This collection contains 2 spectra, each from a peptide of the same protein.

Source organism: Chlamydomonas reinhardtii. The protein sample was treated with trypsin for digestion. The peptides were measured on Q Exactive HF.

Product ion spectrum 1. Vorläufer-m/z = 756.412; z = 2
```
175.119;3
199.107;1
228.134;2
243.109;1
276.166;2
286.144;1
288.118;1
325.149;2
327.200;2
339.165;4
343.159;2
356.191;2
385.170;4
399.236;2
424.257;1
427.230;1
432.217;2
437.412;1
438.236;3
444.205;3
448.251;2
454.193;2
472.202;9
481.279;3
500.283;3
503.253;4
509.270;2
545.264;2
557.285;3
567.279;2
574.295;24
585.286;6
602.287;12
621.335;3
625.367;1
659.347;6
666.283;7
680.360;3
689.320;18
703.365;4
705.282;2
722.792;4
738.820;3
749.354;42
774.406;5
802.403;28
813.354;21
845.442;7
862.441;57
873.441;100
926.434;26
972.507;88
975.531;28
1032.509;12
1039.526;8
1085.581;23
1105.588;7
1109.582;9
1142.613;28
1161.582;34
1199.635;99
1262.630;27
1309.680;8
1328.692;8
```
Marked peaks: 175.119 -> y1 +R, 432.217 -> y4 +GAE, 503.253 -> y5 +A, 574.295 -> y6 +A, 689.320 -> y7 +D, 802.403 -> y8 +L, 873.441 -> y9 +A, 972.507 -> y10 +V, 1085.581 -> y11 +L, 1142.613 -> y12 +G, 1199.635 -> y13 +G, 427.230 -> b5, 1309.680 -> y14-H2O, 399.236 -> a5, 228.134 -> internal GGL, 243.109 -> internal QGG, 327.200 -> internal GGLV, 356.191 -> internal QGGL
Potential peptides:
1. IAQGGLVALDAAGAER - 0.99
Probable second peptide in the scan: SPTGEIIFGGETM[+15.9949]R (2+), giving 343.159 -> b4, 472.202 -> b5, 585.286 -> b6, 666.283 -> y6, 813.354 -> y7, 845.442 -> b8, 926.434 -> y8, 1039.526 -> y9

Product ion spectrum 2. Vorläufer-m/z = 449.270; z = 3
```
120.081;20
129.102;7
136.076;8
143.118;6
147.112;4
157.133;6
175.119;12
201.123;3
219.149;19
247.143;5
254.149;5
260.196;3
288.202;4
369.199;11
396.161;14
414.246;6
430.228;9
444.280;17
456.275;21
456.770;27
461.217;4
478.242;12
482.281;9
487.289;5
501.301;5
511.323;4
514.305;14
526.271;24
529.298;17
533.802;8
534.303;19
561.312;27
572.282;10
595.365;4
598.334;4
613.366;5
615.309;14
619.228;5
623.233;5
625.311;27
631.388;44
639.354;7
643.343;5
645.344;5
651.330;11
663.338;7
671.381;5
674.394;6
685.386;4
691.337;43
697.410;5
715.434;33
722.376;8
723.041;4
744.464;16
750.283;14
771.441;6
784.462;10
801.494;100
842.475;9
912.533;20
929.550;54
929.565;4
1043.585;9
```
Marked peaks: 175.119 -> y1 +R, 631.388 -> y5, 744.464 -> y6 +I, 801.494 -> y7 +G, 929.550 -> y8 +Q, 247.143 -> b2 +FV, 1043.585 -> b10, 784.462 -> y7-NH3, 912.533 -> y8-NH3, 456.275 -> y8-H2O 2+, 456.770 -> y8-NH3 2+, 219.149 -> a2, 120.081 -> immonium F
Potential peptides:
1. FVAVQGITNIKR - 0.99

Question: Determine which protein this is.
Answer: Aminoacyl-transfer RNA synthetases class-II family profile domain-containing protein (CHLRE_02g142352v5, A0A2K3E417).

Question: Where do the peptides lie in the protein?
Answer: IAQGGLVALDAAGAER (23-38), FVAVQGITNIKR (652-663).

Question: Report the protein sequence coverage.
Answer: 28 of 912 amino acid residues (3%).